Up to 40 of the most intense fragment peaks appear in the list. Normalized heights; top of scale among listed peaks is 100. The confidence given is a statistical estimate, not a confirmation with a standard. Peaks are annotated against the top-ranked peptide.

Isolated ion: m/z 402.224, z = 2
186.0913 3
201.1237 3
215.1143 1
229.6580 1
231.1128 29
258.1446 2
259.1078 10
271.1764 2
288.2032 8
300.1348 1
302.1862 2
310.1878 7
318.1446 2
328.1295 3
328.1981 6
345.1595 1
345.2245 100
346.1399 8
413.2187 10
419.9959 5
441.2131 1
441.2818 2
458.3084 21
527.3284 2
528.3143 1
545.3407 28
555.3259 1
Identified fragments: 201.1237 [SL internal], 229.6580 [y4++], 231.1128 [a2], 258.1446 [SLG internal], 259.1078 [b2], 271.1764 [y2-NH3], 288.2032 [y2], 318.1446 [a3], 328.1295 [b3-H2O], 328.1981 [y3-NH3], 345.2245 [y3], 346.1399 [b3], 441.2131 [b4-H2O], 441.2818 [y4-NH3], 458.3084 [y4], 527.3284 [y5-H2O], 528.3143 [y5-NH3], 545.3407 [y5]
ID: [Gln->pyro-Glu]-QFSLGIR
Confidence in the match: high
PTMs: cyclisation to pyroglutamate on the N-terminus | Monoisotopic mass: 802.4337 Da | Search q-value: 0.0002 | Protein: Cell shape-determining protein MreB (mreB-1, Q8KEY5) | Organism: Chlorobaculum tepidum | Order taken from the database: Q1-F2, I6-R7

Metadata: The sample was prepared from Chlorobaculum tepidum TLS. The sample: material: extracellular sulfur globules; time: 40 hours post incubation. Proteins were subjected to digestion with trypsin. MS/MS fragmentation: HCD.